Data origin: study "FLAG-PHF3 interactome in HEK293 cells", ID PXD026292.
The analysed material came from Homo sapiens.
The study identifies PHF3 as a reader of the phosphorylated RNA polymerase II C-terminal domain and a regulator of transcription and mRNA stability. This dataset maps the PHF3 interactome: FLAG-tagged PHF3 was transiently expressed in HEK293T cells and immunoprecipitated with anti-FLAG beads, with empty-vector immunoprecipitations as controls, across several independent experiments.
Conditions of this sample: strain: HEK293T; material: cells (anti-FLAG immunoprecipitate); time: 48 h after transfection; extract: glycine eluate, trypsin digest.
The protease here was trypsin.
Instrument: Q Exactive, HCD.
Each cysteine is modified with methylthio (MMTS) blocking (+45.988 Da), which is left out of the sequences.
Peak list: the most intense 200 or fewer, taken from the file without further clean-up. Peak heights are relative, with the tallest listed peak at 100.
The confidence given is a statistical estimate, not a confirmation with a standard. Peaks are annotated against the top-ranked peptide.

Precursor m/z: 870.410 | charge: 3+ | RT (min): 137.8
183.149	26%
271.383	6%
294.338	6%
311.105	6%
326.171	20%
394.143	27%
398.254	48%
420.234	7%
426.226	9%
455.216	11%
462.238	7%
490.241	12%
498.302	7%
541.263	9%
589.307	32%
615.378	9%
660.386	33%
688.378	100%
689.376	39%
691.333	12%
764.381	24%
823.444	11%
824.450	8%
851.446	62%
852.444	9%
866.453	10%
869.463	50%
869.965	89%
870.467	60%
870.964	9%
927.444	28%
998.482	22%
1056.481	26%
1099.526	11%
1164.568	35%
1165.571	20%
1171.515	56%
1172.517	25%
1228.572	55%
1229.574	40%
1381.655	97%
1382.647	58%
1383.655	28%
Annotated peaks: 688.378 b6, 1381.655 y11, 851.446 b7, 1382.647 y11 M+1, 1171.515 y9, 1228.572 b10, 1229.574 b10 M+1, 689.376 b6 M+1, 1164.568 b10-CH4SO, 660.386 a6, 589.307 b5, 1383.655 y11 M+2, 927.444 y7, 1056.481 y8, 1172.517 y9 M+1, 764.381 y6, 998.482 b8, 326.171 int. PID, 1165.571 b10-CH4SO M+1, 691.333 y11++, 490.241 b4, 823.444 a7, 1099.526 b9, 455.216 int. EPID, 426.226 b7++, 541.263 b9-H2O++, 852.444 b7 M+1, 615.378 y5, 824.450 a7 M+1, 498.302 y4-H2O, 311.105 int. YM[Oxidation]
Candidate peptides:
- RGFEVVYM[Oxidation]TEPIDEYCVQQLK 99%
Formula: C115H177N27O36S3
Cleavages seen: 12 of 20
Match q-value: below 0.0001
From protein: Heat shock protein HSP 90-beta (HSP90AB1, P08238)
Taxon: Homo sapiens
Neutral mass: 2608.208 Da
Order not fixed by the main ion series: R1-E4, P11-I12, V17-K21